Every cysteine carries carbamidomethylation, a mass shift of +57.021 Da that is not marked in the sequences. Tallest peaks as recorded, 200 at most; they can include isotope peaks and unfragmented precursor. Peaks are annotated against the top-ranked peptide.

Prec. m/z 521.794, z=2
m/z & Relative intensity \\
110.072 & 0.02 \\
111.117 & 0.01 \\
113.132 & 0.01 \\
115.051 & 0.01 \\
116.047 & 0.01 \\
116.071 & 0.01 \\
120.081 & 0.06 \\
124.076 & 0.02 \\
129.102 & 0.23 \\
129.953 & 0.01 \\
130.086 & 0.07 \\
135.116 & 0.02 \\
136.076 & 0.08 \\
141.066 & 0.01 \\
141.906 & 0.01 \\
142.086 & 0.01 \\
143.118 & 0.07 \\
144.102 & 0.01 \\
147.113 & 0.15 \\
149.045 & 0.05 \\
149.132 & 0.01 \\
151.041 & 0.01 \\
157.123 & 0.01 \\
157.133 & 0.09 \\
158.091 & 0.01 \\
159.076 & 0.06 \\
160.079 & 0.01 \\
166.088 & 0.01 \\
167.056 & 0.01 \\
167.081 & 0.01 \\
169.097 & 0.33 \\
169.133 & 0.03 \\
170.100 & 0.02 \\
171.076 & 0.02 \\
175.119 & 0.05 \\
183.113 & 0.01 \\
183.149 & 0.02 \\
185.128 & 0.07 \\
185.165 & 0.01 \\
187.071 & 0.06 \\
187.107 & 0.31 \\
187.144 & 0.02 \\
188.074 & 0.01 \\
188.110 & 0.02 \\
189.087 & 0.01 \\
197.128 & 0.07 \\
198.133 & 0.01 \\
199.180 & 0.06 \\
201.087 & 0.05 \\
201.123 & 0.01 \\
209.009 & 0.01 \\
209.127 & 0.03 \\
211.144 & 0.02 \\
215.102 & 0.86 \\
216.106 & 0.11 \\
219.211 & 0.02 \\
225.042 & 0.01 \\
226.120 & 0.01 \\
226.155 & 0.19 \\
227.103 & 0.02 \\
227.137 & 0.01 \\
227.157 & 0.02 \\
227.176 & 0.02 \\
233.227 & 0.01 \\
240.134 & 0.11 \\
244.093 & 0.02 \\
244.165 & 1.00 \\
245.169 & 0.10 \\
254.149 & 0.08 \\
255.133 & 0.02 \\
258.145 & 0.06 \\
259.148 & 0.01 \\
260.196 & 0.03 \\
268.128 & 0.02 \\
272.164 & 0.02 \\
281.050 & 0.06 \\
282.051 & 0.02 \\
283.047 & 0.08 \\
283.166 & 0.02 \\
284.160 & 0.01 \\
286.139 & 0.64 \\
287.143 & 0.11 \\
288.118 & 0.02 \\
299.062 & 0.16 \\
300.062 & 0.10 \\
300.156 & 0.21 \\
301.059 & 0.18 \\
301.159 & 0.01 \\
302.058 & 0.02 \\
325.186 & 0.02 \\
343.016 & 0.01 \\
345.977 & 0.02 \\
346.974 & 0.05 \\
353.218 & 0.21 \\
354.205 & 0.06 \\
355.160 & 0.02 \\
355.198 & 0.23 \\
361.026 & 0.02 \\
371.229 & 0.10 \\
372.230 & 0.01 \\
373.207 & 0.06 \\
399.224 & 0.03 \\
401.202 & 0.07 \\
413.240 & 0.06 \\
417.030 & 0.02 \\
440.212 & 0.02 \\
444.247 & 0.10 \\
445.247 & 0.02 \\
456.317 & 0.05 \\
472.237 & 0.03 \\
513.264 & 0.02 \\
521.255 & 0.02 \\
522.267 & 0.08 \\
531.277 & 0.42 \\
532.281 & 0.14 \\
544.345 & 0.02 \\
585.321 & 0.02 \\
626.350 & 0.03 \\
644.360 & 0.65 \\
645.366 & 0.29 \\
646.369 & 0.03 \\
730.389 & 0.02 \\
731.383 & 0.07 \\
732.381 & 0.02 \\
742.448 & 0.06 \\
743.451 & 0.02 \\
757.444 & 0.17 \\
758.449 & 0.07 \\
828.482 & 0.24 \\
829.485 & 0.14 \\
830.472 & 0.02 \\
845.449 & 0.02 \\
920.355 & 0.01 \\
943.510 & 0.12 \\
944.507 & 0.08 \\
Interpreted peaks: 147.113 y1 | 244.165 y2 | 373.207 y3 | 444.247 y4 | 531.277 y5 | 644.360 y6 | 757.444 y7 | 828.482 y8 | 943.510 y9 | 215.102 b2 | 286.139 b3 | 399.224 b4 | 129.102 y1-H2O | 130.086 y1-NH3 | 226.155 y2-H2O | 227.137 y2-NH3 | 355.198 y3-H2O | 513.264 y5-H2O | 626.350 y6-H2O | 268.128 b3-H2O | 187.107 a2 | 258.145 a3 | 371.229 a4 | 141.066 internal SA-H2O | 157.133 internal AL-CO | 159.076 internal SA | 183.113 internal LS-H2O | 185.128 internal AL | 187.071 internal DA | 199.180 internal LL-CO | 201.087 internal AQ(deam) | 201.123 internal LS | 227.103 internal Q(deam)P | 227.176 internal LL | 288.118 internal SAQ(deam) | 300.156 internal DAL | 401.202 internal LSAQ(deam) | 413.240 internal DALL | 160.079 internal SA isotope | 188.074 internal DA isotope | 188.110 a2 isotope | 216.106 b2 isotope | 227.157 y2-H2O isotope | 245.169 y2 isotope | 259.148 a3 isotope | 287.143 b3 isotope | 301.159 internal DAL isotope | 372.230 a4 isotope | 445.247 y4 isotope | 532.281 y5 isotope | 645.366 y6 isotope | 646.369 y6 2nd isotope | 758.449 y7 isotope | 829.485 y8 isotope | 944.507 y9 isotope
First choice: VDALLSAQ(deam)PK
Match confidence: almost certain
Could also be: -
Share of listed intensity explained: 72%; Backbone bonds with an ion: 9 of 9; Protein match: UDP-glucose:glycoprotein glucosyltransferase 1 (UGGT1, Q9NYU2); Protein's organism: Homo sapiens

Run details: Organism of origin: Homo sapiens. Digestion: trypsin. The fragmentation method was HCD.